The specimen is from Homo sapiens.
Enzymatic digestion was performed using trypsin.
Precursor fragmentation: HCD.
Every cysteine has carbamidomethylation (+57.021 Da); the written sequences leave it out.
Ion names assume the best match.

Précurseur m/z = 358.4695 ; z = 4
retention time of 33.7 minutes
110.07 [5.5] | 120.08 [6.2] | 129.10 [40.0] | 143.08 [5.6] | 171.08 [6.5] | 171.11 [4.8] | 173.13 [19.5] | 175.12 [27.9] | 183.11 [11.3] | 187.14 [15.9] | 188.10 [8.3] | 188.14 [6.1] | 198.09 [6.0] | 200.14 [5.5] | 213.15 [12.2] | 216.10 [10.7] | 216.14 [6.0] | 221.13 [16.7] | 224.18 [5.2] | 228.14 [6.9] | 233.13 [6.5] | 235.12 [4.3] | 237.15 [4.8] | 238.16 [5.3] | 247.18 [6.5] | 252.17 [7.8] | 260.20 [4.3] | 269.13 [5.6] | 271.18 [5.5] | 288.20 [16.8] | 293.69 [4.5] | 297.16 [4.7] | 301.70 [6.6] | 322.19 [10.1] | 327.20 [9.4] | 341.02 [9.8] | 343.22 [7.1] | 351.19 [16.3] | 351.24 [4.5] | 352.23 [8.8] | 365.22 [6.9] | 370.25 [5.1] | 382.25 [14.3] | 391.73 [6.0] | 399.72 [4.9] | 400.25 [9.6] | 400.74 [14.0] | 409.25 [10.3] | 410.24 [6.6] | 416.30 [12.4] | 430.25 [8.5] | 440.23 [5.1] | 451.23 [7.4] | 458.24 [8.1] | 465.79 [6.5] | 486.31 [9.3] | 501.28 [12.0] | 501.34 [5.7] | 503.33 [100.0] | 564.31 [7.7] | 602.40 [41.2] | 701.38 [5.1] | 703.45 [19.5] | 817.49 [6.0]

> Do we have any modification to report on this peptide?
No, there is none to report.

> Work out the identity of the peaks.
175.12,y1
288.20,y2
416.30,y3
503.33,y4
252.17,y4²⁺
602.40,y5
301.70,y5²⁺
703.45,y6
352.23,y6²⁺
817.49,y7
409.25,y7²⁺
465.79,y8²⁺
200.14,b2
370.25,b4
271.18,y2-NH3
486.31,y4-NH3
343.22,y6-H2O²⁺
400.25,y7-H2O²⁺
400.74,y7-NH3²⁺
183.11,b2-NH3
171.11,internal LG
188.10,internal NT-CO
188.14,internal SK-CO
198.09,internal NT-H2O
216.10,internal NT
216.14,internal SK
228.14,internal LN
430.25,internal KLGM

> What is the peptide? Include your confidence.
1. AKLGMLNTVSKIR	0.99